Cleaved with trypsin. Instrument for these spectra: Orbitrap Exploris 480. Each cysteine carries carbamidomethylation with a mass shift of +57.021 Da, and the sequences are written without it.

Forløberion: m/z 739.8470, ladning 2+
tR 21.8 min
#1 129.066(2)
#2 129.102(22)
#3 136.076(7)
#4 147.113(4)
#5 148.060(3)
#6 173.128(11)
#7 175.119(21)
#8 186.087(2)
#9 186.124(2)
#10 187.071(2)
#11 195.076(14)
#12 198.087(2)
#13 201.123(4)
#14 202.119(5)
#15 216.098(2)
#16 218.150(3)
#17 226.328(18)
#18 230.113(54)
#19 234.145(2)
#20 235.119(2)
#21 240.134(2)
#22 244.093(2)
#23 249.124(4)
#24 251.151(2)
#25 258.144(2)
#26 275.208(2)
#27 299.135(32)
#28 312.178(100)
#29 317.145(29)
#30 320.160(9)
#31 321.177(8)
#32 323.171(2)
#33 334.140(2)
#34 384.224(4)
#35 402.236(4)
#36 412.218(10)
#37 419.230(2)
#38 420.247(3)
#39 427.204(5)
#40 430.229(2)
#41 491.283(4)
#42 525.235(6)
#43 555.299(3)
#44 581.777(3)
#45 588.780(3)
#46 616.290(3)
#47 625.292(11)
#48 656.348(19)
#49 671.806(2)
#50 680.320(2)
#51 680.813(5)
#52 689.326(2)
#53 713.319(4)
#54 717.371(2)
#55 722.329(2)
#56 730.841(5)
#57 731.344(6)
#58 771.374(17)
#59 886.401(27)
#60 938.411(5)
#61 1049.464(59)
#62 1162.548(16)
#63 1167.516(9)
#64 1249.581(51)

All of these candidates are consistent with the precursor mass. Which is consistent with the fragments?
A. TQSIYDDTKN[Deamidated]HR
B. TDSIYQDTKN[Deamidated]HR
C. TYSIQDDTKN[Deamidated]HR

Answer: A
Series b and y, matched ions: 18 for A, 8 for B and 9 for C.

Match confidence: almost certain
Fragment assignments:
ion	m/z
y(1)	175.119
y(2)	312.178
y(3)	427.204
y(4)	555.299
y(5)	656.348
y(6)	771.374
y(7)	886.401
y(8)	1049.464
y(8)++	525.235
y(9)	1162.548
y(9)++	581.777
y(10)	1249.581
y(10)++	625.292
y(11)++	689.326
b(2)	230.113
b(3)	317.145
b(4)	430.229
b(10)	1167.516
y(10)-H2O++	616.290
y(11)-H2O++	680.320
y(11)-NH3++	680.813
b(3)-H2O	299.135
b(4)-H2O	412.218
a(2)	202.119
a(4)	402.236
parent-H2O++	730.841
int SI-CO	173.128
int QS-H2O	198.087
int SI	201.123
int QS	216.098
Imm-Y	136.076
parent-H2O++ M+1	731.344